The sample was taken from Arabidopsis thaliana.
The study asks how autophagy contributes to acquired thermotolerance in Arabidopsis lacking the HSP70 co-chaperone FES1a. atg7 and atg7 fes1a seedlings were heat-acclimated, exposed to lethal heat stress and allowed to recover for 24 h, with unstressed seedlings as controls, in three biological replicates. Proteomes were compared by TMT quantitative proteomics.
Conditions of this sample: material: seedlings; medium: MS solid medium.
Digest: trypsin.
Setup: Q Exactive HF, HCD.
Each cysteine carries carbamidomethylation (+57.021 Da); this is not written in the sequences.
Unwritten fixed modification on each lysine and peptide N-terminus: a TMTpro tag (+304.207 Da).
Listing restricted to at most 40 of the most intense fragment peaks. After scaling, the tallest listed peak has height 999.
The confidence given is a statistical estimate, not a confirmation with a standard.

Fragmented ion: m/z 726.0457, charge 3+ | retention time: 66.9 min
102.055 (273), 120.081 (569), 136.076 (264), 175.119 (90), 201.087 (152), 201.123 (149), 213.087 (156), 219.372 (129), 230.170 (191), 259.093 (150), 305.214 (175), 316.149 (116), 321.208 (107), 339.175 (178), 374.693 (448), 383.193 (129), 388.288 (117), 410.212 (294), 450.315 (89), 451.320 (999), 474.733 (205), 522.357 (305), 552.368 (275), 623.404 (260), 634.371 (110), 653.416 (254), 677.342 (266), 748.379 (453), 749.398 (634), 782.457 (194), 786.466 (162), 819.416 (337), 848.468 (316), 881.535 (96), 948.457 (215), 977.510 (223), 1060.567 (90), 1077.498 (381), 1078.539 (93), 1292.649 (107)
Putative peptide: DEQAAEEFAVETTK (very strong)
Modifications: only the fixed ones | Error: -1.8 ppm | Order taken from the database: D1-Q3, F8-V10
What each peak is: 451.32 y1 | 552.37 y2 | 653.42 y3 | 782.46 y4 | 677.34 b3 | 748.38 b4 | 819.42 b5 | 948.46 b6 | 1077.50 b7 | 201.09 int. AE | 259.09 int. EE | 102.06 immonium E | 120.08 immonium F | 305.21 tag ion